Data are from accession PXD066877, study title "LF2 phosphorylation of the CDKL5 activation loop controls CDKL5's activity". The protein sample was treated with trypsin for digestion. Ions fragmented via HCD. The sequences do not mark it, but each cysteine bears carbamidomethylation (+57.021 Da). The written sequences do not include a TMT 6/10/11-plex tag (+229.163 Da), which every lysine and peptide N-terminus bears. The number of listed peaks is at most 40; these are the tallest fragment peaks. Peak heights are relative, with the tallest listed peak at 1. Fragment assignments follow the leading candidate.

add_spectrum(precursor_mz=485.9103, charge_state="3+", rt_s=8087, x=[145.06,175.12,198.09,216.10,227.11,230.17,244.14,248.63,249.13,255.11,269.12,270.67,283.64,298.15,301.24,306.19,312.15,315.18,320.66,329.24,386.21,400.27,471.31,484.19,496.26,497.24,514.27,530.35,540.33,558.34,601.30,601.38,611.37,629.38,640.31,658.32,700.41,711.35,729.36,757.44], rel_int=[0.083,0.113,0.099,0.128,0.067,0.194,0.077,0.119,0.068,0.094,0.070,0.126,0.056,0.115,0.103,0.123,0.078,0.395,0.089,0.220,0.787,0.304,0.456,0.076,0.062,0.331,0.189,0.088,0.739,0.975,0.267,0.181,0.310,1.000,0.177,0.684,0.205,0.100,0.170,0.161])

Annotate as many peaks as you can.
GS internal 145.06
y1+ 175.12
SQ-H2O internal 198.09
SQ internal 216.10
cleaved tag 230.17
y2-H3PO4+ 244.14
a1+ 301.24
y3-H3PO4+ 315.18
b1+ 329.24
y4-H3PO4+ 386.21
b2+ 400.27
b3+ 471.31
y4+ 484.19
y5-H3PO4+ 514.27
a4+ 530.35
b4-H2O+ 540.33
b4+ 558.34
y6-H3PO4+ 601.30
a5+ 601.38
b5-H2O+ 611.37
b5+ 629.38
y7-H3PO4+ 658.32
b6+ 700.41
y8-H3PO4+ 729.36
b7+ 757.44

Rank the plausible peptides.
{"VAASAAGSQAAS[Phospho]R": "99%"}

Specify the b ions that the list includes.
b1, b2, b3, b4, b5, b6 and b7.

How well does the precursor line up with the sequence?
Calculated m/z 485.9100 implies an error of +0.6 ppm.

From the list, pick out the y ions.
y1 and y4.